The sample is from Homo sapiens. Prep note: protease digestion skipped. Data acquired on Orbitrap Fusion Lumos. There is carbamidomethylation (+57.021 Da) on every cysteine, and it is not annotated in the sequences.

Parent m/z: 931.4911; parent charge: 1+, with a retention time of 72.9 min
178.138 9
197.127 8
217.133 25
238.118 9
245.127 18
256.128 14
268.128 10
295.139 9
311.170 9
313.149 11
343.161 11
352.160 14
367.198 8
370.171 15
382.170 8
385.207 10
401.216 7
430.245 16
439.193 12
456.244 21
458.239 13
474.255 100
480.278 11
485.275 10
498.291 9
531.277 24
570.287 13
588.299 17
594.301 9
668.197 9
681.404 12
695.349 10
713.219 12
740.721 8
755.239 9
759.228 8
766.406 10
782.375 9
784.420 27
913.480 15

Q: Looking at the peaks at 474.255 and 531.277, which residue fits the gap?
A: Taking the difference yields 57.022, in agreement with glycine (G), residue mass 57.021.

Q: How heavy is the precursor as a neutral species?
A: Result 930.484 Da; calc: (m/z − 1.00728) × 1.

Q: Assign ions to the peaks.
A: 197.127 PV internal | 217.133 a2 | 238.118 PGT-H2O internal | 245.127 b2 | 256.128 PGT internal | 311.170 PVGG internal | 313.149 GPGT internal | 343.161 PGTS internal | 401.216 b4 | 430.245 a5 | 456.244 y5-H2O | 458.239 b5 | 474.255 y5 | 531.277 y6 | 570.287 y7-H2O | 588.299 y7 | 594.301 b7-H2O | 695.349 b8-H2O | 766.406 y9-H2O | 782.375 b9-H2O | 784.420 y9 | 913.480 parent-H2O

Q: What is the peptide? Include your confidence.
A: FPVGGPGTSL 0.99